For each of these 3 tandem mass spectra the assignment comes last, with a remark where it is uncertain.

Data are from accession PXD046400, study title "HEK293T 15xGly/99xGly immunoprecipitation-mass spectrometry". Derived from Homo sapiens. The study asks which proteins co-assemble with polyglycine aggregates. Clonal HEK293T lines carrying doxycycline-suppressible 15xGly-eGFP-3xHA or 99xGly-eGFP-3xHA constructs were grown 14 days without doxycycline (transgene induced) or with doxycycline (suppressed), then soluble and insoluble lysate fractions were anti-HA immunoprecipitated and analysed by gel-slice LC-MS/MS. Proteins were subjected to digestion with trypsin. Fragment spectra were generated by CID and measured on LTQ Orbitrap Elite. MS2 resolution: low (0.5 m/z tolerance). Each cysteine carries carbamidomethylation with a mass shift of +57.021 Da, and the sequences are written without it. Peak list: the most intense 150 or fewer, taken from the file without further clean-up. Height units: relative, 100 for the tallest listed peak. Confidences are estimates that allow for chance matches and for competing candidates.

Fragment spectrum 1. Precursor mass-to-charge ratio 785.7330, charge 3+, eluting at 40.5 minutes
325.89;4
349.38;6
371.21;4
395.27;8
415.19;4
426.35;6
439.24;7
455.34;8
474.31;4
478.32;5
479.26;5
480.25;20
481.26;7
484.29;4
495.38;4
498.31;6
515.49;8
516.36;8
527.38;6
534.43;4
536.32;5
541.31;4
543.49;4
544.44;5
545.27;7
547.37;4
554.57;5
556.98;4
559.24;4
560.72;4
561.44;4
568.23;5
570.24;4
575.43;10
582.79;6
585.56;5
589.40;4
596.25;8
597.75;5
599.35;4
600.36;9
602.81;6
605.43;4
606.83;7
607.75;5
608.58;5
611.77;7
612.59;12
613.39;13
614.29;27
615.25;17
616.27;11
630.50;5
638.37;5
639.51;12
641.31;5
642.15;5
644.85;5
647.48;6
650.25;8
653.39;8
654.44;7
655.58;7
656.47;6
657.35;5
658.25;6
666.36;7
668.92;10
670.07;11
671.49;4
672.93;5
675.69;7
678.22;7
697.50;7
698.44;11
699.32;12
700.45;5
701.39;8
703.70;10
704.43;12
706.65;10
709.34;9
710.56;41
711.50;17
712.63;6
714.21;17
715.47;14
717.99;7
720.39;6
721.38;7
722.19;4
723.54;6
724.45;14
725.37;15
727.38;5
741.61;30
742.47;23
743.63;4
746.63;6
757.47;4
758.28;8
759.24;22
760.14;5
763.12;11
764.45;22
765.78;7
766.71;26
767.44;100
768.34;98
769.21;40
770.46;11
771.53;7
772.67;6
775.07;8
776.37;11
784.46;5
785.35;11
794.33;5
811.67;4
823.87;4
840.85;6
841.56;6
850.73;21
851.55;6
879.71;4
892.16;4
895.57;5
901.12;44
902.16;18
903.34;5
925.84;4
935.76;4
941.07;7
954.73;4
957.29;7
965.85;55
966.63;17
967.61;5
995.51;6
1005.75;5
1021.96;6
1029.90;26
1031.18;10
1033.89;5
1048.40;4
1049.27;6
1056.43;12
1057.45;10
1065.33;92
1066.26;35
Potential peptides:
  LIAQETIM(+15.99)ESLDGLHLPESSR - secure, 99%
Annotated peaks:
b4 426.35
y4 478.32
y5 575.43
y11^2+ 612.59
b13^2+ 709.34
y19^3+ 710.56
y15^2+ 850.73
y16^2+ 901.12
y17^2+ 965.85
y19^2+ 1065.33

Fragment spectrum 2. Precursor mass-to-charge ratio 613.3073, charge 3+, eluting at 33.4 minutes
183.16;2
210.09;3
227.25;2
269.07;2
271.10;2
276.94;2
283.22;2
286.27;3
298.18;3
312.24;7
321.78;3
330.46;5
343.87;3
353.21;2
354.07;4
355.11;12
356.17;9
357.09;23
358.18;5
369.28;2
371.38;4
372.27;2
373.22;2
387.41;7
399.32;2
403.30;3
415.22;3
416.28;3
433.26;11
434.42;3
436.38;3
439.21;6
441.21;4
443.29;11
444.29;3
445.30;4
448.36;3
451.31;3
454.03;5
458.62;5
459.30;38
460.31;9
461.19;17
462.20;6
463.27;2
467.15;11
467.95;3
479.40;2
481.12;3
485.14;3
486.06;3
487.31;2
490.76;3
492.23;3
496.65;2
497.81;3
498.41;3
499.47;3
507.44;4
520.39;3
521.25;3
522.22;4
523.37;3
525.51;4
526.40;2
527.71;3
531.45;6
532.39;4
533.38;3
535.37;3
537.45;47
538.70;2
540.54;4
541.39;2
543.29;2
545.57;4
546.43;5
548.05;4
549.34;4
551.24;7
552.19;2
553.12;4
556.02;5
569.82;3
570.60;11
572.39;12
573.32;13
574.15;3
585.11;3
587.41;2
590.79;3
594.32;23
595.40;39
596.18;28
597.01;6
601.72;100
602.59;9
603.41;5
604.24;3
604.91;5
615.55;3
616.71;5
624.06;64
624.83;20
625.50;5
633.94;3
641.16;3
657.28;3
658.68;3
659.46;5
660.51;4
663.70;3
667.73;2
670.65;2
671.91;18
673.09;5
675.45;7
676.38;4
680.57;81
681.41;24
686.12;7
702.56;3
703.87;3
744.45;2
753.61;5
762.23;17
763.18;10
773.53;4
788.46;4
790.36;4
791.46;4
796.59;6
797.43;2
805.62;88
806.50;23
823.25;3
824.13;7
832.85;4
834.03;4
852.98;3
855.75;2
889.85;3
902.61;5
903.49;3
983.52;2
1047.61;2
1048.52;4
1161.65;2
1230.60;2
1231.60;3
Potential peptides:
  EVSYLTDKENSLFHR - secure, 99%
Annotated peaks:
y2 312.24
y3 459.30
y3 13C 460.31
b4-H2O 461.19
b4-H2O 13C 462.20
y13^3+ 537.45
y14^3+ 570.60
y4 572.39
y9^2+ 573.32
y10^2+ 624.06
y5 659.46
y11^2+ 680.57
y12^2+ 762.23
y13^2+ 805.62

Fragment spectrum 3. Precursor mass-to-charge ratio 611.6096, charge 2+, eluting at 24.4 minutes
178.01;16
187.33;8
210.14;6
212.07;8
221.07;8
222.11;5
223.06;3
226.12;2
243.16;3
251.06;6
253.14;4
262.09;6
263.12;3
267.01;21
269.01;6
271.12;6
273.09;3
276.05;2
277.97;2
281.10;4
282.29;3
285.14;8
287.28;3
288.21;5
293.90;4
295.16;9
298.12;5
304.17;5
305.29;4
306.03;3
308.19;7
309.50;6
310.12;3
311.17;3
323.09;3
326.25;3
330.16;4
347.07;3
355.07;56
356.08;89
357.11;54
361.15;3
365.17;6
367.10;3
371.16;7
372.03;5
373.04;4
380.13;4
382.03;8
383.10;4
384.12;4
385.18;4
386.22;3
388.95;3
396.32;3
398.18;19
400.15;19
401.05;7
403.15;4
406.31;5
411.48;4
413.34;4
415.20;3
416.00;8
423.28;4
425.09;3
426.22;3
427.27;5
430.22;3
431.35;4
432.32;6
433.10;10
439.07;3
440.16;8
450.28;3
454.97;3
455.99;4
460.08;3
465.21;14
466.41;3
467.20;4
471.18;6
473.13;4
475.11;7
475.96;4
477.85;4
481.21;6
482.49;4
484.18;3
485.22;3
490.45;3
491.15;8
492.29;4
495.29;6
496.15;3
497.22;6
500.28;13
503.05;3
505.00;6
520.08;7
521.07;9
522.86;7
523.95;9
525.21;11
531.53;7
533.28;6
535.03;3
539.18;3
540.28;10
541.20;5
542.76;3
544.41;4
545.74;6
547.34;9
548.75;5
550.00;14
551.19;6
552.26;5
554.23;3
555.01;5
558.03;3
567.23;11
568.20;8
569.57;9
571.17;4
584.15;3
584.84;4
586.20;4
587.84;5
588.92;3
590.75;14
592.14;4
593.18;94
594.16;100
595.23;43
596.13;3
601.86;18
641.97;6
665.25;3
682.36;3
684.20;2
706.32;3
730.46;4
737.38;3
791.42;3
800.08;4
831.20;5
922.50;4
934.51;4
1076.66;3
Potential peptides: unidentified